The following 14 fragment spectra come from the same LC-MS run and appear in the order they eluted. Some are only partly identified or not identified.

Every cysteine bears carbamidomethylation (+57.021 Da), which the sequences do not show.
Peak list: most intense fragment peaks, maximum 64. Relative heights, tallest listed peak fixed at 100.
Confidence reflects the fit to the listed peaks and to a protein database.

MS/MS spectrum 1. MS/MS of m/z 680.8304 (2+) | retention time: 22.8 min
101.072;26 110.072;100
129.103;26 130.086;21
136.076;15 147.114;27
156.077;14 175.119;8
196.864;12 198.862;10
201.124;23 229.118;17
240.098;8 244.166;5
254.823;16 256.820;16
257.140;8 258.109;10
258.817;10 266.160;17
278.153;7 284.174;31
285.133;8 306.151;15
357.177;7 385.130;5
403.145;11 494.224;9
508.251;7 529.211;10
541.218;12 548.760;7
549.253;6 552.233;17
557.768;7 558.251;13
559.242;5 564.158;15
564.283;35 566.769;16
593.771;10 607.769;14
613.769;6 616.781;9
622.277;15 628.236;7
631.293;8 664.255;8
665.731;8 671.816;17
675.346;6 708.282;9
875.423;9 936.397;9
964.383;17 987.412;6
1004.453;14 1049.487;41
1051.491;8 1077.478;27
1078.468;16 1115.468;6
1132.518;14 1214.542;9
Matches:
1. VEQEAEQQIHK plus a sodium ion in place of a proton (+21.982 Da), site not determined (prob. 0.90)
Measured neutral mass: 1359.646 Da
Assigned peaks: [(101.072, "Q immonium"), (110.072, "H immonium"), (129.103, "y1-H2O"), (130.086, "y1-NH3"), (147.114, "y1"), (201.124, "a2"), (229.118, "b2"), (240.098, "int. EQ-H2O"), (258.109, "int. EQ"), (266.160, "y2-H2O"), (284.174, "y2"), (357.177, "b3"), (494.224, "y8-NH3²⁺"), (557.768, "y9-H2O²⁺"), (558.251, "y9-NH3²⁺"), (566.769, "y9²⁺"), (607.769, "b10²⁺"), (622.277, "y10-H2O²⁺"), (631.293, "y10²⁺"), (671.816, "precursor-H2O²⁺"), (708.282, "b6"), (875.423, "y7"), (936.397, "a8"), (964.383, "b8"), (1049.487, "a9"), (1077.478, "b9"), (1132.518, "y9"), (1214.542, "b10")]

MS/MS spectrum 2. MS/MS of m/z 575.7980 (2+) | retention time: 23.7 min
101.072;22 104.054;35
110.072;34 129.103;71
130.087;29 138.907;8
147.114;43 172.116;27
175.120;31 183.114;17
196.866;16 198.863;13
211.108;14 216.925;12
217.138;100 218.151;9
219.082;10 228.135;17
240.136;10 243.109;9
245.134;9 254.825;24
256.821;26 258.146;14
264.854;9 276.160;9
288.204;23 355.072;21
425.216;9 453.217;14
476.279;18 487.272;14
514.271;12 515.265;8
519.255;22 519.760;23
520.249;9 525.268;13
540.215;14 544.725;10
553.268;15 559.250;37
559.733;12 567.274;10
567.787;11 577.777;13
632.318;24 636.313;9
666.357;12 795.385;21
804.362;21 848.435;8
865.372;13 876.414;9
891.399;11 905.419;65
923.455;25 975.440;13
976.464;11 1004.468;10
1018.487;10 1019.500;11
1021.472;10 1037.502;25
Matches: no reliable match
Measured neutral mass: 1149.581 Da

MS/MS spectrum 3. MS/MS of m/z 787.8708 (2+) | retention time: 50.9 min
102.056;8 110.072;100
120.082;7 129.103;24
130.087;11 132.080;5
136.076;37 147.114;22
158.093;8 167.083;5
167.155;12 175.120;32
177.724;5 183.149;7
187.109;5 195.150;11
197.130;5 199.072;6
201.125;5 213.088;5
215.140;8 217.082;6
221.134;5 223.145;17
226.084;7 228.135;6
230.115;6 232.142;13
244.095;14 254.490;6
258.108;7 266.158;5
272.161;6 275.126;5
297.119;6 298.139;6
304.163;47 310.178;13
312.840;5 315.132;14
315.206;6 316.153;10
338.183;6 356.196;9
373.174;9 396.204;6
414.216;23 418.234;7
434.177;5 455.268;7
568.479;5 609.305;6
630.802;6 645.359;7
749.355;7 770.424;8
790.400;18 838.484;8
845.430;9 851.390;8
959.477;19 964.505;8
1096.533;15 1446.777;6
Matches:
1. ENAYHNAELLDER via the M+1 peak (prob. 0.99)
Mods: none
Calculated monoisotopic mass: 1572.7168 Da
Measured neutral mass: 1573.727 Da (M+1 peak)
Assigned peaks: [(102.056, "a1"), (110.072, "H immonium"), (136.076, "Y immonium"), (158.093, "y1-NH3"), (175.120, "y1"), (226.084, "b2-H2O"), (244.095, "b2"), (297.119, "b3-H2O"), (304.163, "y2"), (315.132, "b3"), (414.216, "y7-H2O²⁺"), (645.359, "y5"), (845.430, "y7"), (959.477, "y8"), (1096.533, "y9")]

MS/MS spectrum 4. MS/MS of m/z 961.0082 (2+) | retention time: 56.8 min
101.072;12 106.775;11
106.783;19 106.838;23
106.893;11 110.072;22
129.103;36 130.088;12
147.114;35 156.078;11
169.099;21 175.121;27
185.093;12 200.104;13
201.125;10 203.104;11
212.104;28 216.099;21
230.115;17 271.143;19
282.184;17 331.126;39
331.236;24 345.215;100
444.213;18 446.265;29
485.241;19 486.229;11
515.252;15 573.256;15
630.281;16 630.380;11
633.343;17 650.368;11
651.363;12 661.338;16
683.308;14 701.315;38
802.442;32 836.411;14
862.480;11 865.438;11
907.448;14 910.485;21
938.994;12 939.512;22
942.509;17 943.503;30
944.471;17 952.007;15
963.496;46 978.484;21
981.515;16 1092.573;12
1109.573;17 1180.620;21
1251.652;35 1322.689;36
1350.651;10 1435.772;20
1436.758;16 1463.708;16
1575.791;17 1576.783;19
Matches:
1. TTNPALAAAQASHNNIPTK via the M+1 peak (prob. 0.95)
Mods: none
Calculated monoisotopic mass: 1918.9861 Da
Measured neutral mass: 1920.002 Da (M+1 peak)
Assigned peaks: [(101.072, "Q immonium"), (110.072, "H immonium"), (129.103, "y1-H2O"), (130.088, "y1-NH3"), (147.114, "y1"), (185.093, "b2-H2O"), (203.104, "b2"), (271.143, "int. AAQ"), (282.184, "int. PAL"), (345.215, "y3"), (485.241, "b5"), (802.442, "y16²⁺"), (910.485, "y8"), (963.496, "y9-H2O"), (981.515, "y9"), (1109.573, "y10"), (1180.620, "y11"), (1251.652, "y12"), (1322.689, "y13"), (1435.772, "y14"), (1575.791, "b16"), (1576.783, "b16 isotope")]

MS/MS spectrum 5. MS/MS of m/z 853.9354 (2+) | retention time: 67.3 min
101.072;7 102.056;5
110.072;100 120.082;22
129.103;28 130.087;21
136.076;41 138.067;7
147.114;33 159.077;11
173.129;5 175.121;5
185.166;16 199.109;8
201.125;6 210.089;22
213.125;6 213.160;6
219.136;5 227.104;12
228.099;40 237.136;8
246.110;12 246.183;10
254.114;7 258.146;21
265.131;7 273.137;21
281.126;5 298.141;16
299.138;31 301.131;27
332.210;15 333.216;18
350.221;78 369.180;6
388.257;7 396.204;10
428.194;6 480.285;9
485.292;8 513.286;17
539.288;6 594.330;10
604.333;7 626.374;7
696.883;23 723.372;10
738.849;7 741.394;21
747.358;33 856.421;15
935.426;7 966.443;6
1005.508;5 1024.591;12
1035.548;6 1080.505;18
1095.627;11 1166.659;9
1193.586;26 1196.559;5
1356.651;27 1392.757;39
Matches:
1. LVHYLNNEENFSVK via the M+1 peak (prob. 0.99)
Mods: none
Calculated monoisotopic mass: 1704.8471 Da
Measured neutral mass: 1705.856 Da (M+1 peak)
Assigned peaks: [(102.056, "E immonium"), (110.072, "H immonium"), (120.082, "F immonium"), (129.103, "y1-H2O"), (130.087, "y1-NH3"), (136.076, "Y immonium"), (147.114, "y1"), (185.166, "a2"), (213.160, "b2"), (237.136, "int. VH"), (246.183, "y2"), (273.137, "int. HY-CO"), (301.131, "int. HY"), (332.210, "b3-H2O"), (333.216, "y3"), (350.221, "b3"), (480.285, "y4"), (485.292, "a4"), (513.286, "b4"), (594.330, "y5"), (626.374, "b5"), (723.372, "y6"), (738.849, "y12-NH3²⁺"), (747.358, "y12²⁺"), (1080.505, "y9"), (1193.586, "y10"), (1356.651, "y11")]

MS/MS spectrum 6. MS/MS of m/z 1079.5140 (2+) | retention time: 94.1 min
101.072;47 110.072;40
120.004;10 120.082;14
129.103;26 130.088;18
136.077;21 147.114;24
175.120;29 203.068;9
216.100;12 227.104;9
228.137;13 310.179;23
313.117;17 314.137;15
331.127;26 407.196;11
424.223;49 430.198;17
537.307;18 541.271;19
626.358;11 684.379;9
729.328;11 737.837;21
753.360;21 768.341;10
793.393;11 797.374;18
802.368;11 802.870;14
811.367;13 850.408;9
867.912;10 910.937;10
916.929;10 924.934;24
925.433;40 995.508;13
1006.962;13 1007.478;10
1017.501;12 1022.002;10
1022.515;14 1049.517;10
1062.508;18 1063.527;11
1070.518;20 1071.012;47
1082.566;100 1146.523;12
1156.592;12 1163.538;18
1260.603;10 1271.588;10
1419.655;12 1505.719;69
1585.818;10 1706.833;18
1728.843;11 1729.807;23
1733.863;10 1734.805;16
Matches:
1. DSQVNQNLLESHSFINYK plus a sodium ion in place of a proton (+21.982 Da), site not determined (prob. 0.90)
Measured neutral mass: 2157.013 Da
Assigned peaks: [(101.072, "Q immonium"), (110.072, "H immonium"), (120.082, "F immonium"), (129.103, "y1-H2O"), (130.088, "y1-NH3"), (136.077, "Y immonium"), (147.114, "y1"), (203.068, "b2"), (216.100, "int. SQ"), (228.137, "int. QV"), (310.179, "y2"), (313.117, "b3-H2O"), (331.127, "b3"), (407.196, "y3-NH3"), (424.223, "y3"), (430.198, "b4"), (537.307, "y4"), (684.379, "y5"), (729.328, "b13-NH3²⁺"), (737.837, "b13²⁺"), (768.341, "b7-H2O"), (802.368, "b14-H2O²⁺"), (802.870, "b14-NH3²⁺"), (811.367, "b14²⁺"), (867.912, "b15²⁺"), (924.934, "b16²⁺"), (925.433, "b16²⁺ isotope"), (995.508, "y8"), (1022.002, "y17²⁺"), (1070.518, "precursor-H2O²⁺"), (1071.012, "precursor-NH3²⁺"), (1146.523, "y9"), (1163.538, "b10"), (1706.833, "a15"), (1728.843, "y14"), (1734.805, "b15")]

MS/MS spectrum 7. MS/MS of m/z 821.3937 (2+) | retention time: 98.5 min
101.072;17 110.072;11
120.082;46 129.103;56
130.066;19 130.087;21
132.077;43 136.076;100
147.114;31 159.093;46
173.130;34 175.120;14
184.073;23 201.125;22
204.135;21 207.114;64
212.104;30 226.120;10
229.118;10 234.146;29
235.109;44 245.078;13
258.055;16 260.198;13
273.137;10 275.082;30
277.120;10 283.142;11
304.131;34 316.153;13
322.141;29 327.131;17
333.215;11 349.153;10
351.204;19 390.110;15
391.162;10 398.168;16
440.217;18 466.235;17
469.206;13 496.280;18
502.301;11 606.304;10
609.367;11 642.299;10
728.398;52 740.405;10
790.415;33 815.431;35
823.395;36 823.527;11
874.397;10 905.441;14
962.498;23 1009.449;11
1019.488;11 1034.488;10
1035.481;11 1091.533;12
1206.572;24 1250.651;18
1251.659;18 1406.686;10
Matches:
1. AYSLDEFSPENQLK via the M+1 peak (prob. 0.90)
Mods: none
Calculated monoisotopic mass: 1639.7730 Da
Measured neutral mass: 1640.773 Da (M+1 peak)
Assigned peaks: [(101.072, "Q immonium"), (120.082, "F immonium"), (129.103, "y1-H2O"), (130.087, "y1-NH3"), (136.076, "Y immonium"), (147.114, "y1"), (207.114, "a2"), (235.109, "b2"), (260.198, "y2"), (304.131, "b3-H2O"), (316.153, "int. SLD"), (322.141, "b3"), (469.206, "int. PENQ"), (502.301, "y4"), (728.398, "y6"), (815.431, "y7"), (962.498, "y8"), (1091.533, "y9"), (1206.572, "y10"), (1406.686, "y12")]

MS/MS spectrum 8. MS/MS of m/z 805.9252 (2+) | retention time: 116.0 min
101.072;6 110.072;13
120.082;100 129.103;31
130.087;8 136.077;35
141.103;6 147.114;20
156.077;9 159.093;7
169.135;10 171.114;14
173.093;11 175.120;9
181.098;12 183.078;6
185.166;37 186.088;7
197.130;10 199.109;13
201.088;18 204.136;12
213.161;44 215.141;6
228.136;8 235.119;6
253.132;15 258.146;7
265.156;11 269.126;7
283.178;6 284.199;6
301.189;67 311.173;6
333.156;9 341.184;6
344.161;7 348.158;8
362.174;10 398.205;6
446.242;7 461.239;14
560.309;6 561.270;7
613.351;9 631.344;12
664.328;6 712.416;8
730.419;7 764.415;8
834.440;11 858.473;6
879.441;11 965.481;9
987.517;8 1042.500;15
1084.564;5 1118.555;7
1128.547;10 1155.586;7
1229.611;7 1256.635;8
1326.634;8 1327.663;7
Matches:
1. VLAPTYMGDFTLPGK via the M+1 peak (prob. 0.99)
Mods: none
Calculated monoisotopic mass: 1608.8222 Da
Measured neutral mass: 1609.836 Da (M+1 peak)
Assigned peaks: [(120.082, "F immonium"), (129.103, "y1-H2O"), (130.087, "y1-NH3"), (136.077, "Y immonium"), (147.114, "y1"), (171.114, "int. PT-CO"), (181.098, "int. PT-H2O"), (185.166, "a2"), (197.130, "int. TL-H2O"), (199.109, "int. PT"), (204.136, "y2"), (213.161, "b2"), (215.141, "int. TL"), (283.178, "y3-H2O"), (284.199, "b3"), (301.189, "y3"), (344.161, "int. PTY-H2O"), (362.174, "int. PTY"), (834.440, "y8"), (965.481, "y9"), (1128.547, "y10")]

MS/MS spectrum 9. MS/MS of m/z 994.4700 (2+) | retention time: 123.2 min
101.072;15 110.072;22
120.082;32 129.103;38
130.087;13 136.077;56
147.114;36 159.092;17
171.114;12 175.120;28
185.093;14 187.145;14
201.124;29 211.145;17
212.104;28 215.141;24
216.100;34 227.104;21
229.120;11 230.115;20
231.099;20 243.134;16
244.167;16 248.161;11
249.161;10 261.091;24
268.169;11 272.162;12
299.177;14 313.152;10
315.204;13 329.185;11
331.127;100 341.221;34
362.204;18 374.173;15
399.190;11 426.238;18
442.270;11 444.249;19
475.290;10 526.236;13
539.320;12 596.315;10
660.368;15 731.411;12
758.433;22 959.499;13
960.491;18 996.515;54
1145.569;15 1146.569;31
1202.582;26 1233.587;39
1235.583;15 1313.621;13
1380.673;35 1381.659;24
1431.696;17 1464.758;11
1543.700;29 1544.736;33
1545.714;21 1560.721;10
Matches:
1. TNDIYFSGESDGINIWR via the M+1 peak (prob. 0.99)
Mods: none
Calculated monoisotopic mass: 1985.9119 Da
Measured neutral mass: 1986.925 Da (M+1 peak)
Assigned peaks: [(120.082, "F immonium"), (136.077, "Y immonium"), (159.092, "W immonium"), (175.120, "y1"), (216.100, "b2"), (331.127, "b3"), (341.221, "int. INI"), (758.433, "y6"), (960.491, "y8"), (1146.569, "y10"), (1233.587, "y11"), (1380.673, "y12"), (1543.700, "y13")]

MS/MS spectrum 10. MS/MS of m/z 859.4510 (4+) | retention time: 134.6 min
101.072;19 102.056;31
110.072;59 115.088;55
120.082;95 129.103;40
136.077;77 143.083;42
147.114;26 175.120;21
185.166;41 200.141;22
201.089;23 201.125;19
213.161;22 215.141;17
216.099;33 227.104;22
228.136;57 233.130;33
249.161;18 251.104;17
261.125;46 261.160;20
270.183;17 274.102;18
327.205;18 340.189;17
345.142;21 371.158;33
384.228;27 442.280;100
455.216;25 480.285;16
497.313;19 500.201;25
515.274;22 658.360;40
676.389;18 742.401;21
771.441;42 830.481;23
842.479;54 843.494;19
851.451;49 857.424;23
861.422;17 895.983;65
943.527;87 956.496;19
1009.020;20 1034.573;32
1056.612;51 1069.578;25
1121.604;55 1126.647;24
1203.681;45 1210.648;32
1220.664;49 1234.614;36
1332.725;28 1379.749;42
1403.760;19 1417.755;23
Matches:
1. AASDAELNNSPIHLLTGVHNPNVLVDQVGPWR via the M+1 peak (prob. 0.80)
Measured neutral mass: 3433.775 Da (M+1 peak)
Assigned peaks: [(101.072, "Q immonium"), (102.056, "E immonium"), (110.072, "H immonium"), (115.088, "a2"), (143.083, "b2"), (175.120, "y1"), (345.142, "b4"), (515.274, "y4"), (742.401, "y6"), (857.424, "y7"), (956.496, "y8"), (1069.578, "y9"), (1379.749, "y12")]

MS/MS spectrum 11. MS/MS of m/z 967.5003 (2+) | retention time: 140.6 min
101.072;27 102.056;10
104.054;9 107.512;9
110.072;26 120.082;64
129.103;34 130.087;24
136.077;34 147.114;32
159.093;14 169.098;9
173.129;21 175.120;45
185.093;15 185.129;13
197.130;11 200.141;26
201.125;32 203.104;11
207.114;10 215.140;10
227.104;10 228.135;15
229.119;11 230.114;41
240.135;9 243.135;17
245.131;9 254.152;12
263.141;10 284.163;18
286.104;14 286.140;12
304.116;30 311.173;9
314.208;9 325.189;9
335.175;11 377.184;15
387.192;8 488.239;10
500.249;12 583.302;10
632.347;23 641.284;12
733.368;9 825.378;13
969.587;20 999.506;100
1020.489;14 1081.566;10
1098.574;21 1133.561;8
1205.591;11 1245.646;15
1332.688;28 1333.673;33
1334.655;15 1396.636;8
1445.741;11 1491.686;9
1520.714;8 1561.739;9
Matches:
1. TTVADLSFVPWNNVVDR via the M+1 peak (prob. 0.90)
Mods: none
Calculated monoisotopic mass: 1931.9741 Da
Measured neutral mass: 1932.986 Da (M+1 peak)
Assigned peaks: [(120.082, "F immonium"), (159.093, "W immonium"), (175.120, "y1"), (185.093, "b2-H2O"), (203.104, "b2"), (284.163, "b3-H2O"), (286.140, "int. VAD"), (387.192, "int. TVAD"), (488.239, "b5"), (999.506, "y8"), (1098.574, "y9"), (1245.646, "y10"), (1332.688, "y11")]

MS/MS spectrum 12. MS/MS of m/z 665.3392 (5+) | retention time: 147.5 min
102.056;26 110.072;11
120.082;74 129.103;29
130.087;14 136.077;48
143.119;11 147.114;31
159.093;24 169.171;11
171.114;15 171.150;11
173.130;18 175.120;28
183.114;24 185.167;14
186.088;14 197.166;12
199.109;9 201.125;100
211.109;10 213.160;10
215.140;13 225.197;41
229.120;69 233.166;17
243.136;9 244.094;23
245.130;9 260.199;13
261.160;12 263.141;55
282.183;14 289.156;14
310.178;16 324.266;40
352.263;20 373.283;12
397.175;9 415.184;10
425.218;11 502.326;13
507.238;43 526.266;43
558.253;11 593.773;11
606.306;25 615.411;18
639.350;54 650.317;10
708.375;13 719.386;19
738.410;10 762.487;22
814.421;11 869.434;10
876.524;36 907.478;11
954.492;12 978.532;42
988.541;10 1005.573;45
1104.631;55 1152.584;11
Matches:
1. GFCHLSVGQEAIAVGIEN(deam)AITPTDTVITSYR via the M+2 peak (prob. 0.80)
2. GFCHLSVGQEAIAVGIENAITPTDTVITSYR via the M+3 peak (prob. 0.10)
The extra dalton could be deamidation or an isotope peak.
Measured neutral mass: 3321.660 Da (M+2 peak)
Assigned peaks, taking the likeliest candidate: [(102.056, "E immonium"), (110.072, "H immonium"), (120.082, "F immonium"), (136.077, "Y immonium"), (175.120, "y1"), (415.184, "int. GIEN(deam)"), (425.218, "y3"), (526.266, "y4"), (558.253, "b10²⁺"), (593.773, "b11²⁺"), (639.350, "y5"), (650.317, "b12²⁺"), (719.386, "y13²⁺"), (738.410, "y6"), (954.492, "y8"), (1152.584, "y10")]

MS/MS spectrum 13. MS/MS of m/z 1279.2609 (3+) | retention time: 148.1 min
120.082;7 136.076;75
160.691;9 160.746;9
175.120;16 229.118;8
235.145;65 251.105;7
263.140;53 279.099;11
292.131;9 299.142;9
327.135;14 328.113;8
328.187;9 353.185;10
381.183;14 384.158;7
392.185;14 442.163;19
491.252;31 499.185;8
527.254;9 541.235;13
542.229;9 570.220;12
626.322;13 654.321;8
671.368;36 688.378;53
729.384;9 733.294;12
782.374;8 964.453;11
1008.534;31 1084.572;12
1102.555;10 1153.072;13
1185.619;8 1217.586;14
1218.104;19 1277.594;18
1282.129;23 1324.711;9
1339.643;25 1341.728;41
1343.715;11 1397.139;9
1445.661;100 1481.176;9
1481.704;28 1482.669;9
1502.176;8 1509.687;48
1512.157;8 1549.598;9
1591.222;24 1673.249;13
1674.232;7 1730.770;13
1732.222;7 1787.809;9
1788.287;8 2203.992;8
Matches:
1. YVIDYYGAPDDEETGMPAFMLDTRPALDNLTNAR via the M+1 peak (prob. 0.99)
Mods: none
Calculated monoisotopic mass: 3833.7553 Da
Measured neutral mass: 3834.761 Da (M+1 peak)
Assigned peaks: [(120.082, "F immonium"), (136.076, "Y immonium"), (175.120, "y1"), (229.118, "int. ID"), (235.145, "a2"), (251.105, "int. DY-CO"), (263.140, "b2"), (279.099, "int. DY"), (292.131, "int. YGA"), (299.142, "int. YY-CO"), (327.135, "int. YY"), (328.113, "int. PDD"), (328.187, "int. VID"), (384.158, "int. YYG"), (392.185, "int. IDY"), (442.163, "int. DYY"), (491.252, "b4"), (499.185, "int. DYYG"), (626.322, "a5"), (654.321, "b5"), (671.368, "y12²⁺"), (688.378, "y6"), (1008.534, "y18²⁺"), (1084.572, "y10"), (1102.555, "y20²⁺"), (1153.072, "y21²⁺"), (1217.586, "y22²⁺"), (1282.129, "y23²⁺"), (1324.711, "y12-NH3"), (1339.643, "y24²⁺"), (1341.728, "y12"), (1397.139, "y25²⁺"), (1445.661, "y26²⁺"), (1481.176, "y27²⁺"), (1509.687, "y28²⁺"), (1591.222, "y29²⁺")]

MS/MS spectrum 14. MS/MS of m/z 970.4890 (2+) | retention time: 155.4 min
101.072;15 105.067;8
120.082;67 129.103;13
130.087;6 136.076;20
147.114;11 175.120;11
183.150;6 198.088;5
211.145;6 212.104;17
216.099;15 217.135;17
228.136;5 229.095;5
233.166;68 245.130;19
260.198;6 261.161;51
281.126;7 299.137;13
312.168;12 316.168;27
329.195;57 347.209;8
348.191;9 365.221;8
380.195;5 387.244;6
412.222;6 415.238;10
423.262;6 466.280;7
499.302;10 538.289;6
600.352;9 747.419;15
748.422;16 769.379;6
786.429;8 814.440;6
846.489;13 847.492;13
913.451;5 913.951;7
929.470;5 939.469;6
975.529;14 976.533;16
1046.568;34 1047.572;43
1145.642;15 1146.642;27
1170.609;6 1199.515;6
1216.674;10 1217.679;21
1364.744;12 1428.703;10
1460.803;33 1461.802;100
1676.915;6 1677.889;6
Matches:
1. IPNSVEELQDYLDYLK via the M+1 peak (prob. 0.90)
Mods: none
Calculated monoisotopic mass: 1937.9622 Da
Measured neutral mass: 1938.963 Da (M+1 peak)
Assigned peaks: [(101.072, "Q immonium"), (129.103, "y1-H2O"), (130.087, "y1-NH3"), (136.076, "Y immonium"), (147.114, "y1"), (183.150, "a2"), (211.145, "b2"), (260.198, "y2"), (412.222, "b4"), (423.262, "y3"), (538.289, "y4"), (769.379, "b7"), (814.440, "y6"), (913.451, "y15²⁺"), (913.951, "y15²⁺ isotope"), (929.470, "y7"), (1170.609, "y9"), (1428.703, "y11")]

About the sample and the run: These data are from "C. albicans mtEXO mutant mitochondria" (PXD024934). The sample derives from Candida albicans. Conditions of this sample: material: isolated mitochondria; extract: FASP trypsin digest. Proteolysis was carried out with trypsin. Recorded with HCD fragmentation (instrument: LTQ Orbitrap Elite).